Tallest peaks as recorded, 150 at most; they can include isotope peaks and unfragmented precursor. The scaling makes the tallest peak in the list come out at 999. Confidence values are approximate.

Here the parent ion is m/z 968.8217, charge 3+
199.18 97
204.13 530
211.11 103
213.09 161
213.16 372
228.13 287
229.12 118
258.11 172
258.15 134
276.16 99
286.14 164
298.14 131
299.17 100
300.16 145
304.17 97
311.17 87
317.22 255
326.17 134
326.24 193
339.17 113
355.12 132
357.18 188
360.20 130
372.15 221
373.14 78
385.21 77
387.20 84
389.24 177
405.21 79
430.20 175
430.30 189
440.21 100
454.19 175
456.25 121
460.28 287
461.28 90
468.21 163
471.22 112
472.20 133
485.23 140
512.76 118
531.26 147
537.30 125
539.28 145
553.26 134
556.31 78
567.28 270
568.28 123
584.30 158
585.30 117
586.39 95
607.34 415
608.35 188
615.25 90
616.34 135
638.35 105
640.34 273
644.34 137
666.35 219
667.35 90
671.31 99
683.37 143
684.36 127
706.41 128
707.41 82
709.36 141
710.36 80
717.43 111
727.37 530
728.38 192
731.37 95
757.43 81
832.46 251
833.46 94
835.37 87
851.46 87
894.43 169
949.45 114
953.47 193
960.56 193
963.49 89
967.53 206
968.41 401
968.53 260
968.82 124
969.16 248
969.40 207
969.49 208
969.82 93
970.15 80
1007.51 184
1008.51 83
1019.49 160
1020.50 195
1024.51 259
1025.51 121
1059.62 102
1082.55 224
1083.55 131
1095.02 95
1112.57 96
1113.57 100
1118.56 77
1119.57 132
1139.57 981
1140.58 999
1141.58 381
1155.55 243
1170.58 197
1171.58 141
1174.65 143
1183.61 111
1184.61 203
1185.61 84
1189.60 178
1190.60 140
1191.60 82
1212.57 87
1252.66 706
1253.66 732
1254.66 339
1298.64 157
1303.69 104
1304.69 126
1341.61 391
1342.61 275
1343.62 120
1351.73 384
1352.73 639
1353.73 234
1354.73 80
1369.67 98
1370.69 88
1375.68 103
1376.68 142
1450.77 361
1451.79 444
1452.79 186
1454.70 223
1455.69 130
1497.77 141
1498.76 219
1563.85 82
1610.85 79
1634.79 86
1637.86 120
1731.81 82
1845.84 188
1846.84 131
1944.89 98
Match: ASRDPLSPEAMGEIFEDVKDMGVLIGK
Conf.: 0.99
Modifications: none | Calculated mass: 2903.4409 Da | Precursor mass error: +0.8 ppm | Explained intensity: 32% | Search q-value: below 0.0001 | From protein: Alanine--glyoxylate aminotransferase 2, mitochondrial (LOC127370292, A0A8C4HAX1) | Location: 451-477 | Organism: Dicentrarchus labrax | Residues the ladder does not order: A1-D4, P8-E9, G22-V23, G26-K27
Labelled peaks: 204.13 -> y2; 727.37 -> b7; 1451.79 -> y13 iso1; 1341.61 -> b13; 1450.77 -> y13; 1342.61 -> b13 iso1; 640.34 -> b6; 1024.51 -> b10; 317.22 -> y3; 832.46 -> y8; 969.16 -> prec+++ iso1; 1155.55 -> b11; 1454.70 -> b14; 969.49 -> prec+++ iso2; 960.56 -> y9; 953.47 -> b9; 326.24 -> internal VLI; 728.38 -> b7 iso1; 430.30 -> y4; 1845.84 -> b17; 1452.79 -> y13 iso2; 1189.60 -> y22++; 430.20 -> b4; 300.16 -> internal GEI; 1174.65 -> y11; 709.36 -> b7-H2O; 326.17 -> internal DPL; 298.14 -> internal PEA; 1846.84 -> b17 iso1; 1455.69 -> b14 iso1; 1304.69 -> y12 iso1; 968.82 -> prec+++; 1025.51 -> b10 iso1; 1343.62 -> b13 iso2; 512.76 -> b10++; 717.43 -> y7; 1303.69 -> y12; 1059.62 -> y10; 671.31 -> b13++; 1944.89 -> b18; 586.39 -> y6; 833.46 -> y8 iso1; 969.82 -> prec+++ iso3; 615.25 -> internal PEAMGE; 1212.57 -> b12; 1563.85 -> y14; 710.36 -> b7-H2O iso1
Likely co-fragmented peptide: LNAGEVVIGDGGFVFALEK, charge 2, m/z 968.01; its peaks: 228.13 -> b2; 276.16 -> y2; 299.17 -> b3; 389.24 -> y3; 460.28 -> y4; 485.23 -> b5; 584.30 -> b6; 607.34 -> y5; 683.37 -> b7; 706.41 -> y6; 967.53 -> y9; 1082.55 -> b12; 1139.57 -> y11; 1252.66 -> y12; 1351.73 -> y13

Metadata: The sample was taken from Dicentrarchus labrax. The sample: material: liver; time: 85 days of feeding. The digestion used trypsin. MS/MS acquired on Q Exactive.